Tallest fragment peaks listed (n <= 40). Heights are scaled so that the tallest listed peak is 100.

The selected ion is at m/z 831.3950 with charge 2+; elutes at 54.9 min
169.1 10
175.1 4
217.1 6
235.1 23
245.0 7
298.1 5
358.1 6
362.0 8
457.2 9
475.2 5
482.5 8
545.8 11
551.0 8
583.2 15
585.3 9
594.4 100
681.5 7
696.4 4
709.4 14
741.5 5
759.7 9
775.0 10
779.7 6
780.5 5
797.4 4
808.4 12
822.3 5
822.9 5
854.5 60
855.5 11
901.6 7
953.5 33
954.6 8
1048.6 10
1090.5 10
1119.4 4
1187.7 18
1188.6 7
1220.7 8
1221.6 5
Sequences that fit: {"IMDDPHVGTITFC(cam)R": "99%"}
Modified residues: carbamidomethylation on C13
Theoretical neutral mass: 1660.7701 Da
Precursor mass error: +3.2 ppm
Matched intensity: 75%
Bonds covered: 11 of 13
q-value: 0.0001
Protein match: Elongation factor G (fusA, A9W4P8)
Location: 316-329
Taxon: Methylorubrum extorquens
Observed mass: 1660.775 Da
Residues whose order the peaks leave open: F12-C13
Peaks accounted for: y1+ at 175.1 | a2+ at 217.1 | b2+ at 245.0 | b4-H2O+ at 457.2 | b4+ at 475.2 | y3+ at 482.5 | y9++ at 545.8 | y4+ at 583.2 | y10-H2O++ at 585.3 | y10++ at 594.4 | a6+ at 681.5 | y5+ at 696.4 | b6+ at 709.4 | y13++ at 775.0 | y6+ at 797.4 | b7+ at 808.4 | y7+ at 854.5 | y7+ iso1 at 855.5 | y8+ at 953.5 | y8+ iso1 at 954.6 | y9+ at 1090.5 | y10+ at 1187.7 | y10+ iso1 at 1188.6

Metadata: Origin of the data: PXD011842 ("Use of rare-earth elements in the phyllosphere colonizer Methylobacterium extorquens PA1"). The biological material was derived from Methylorubrum extorquens PA1. Experimental condition: strain: PA1; material: bacterial cells. Enzyme used for proteolysis: trypsin. Tandem mass spectra were obtained on Orbitrap Fusion by means of HCD fragmentation. Expect fragment mass errors of up to 0.5 m/z.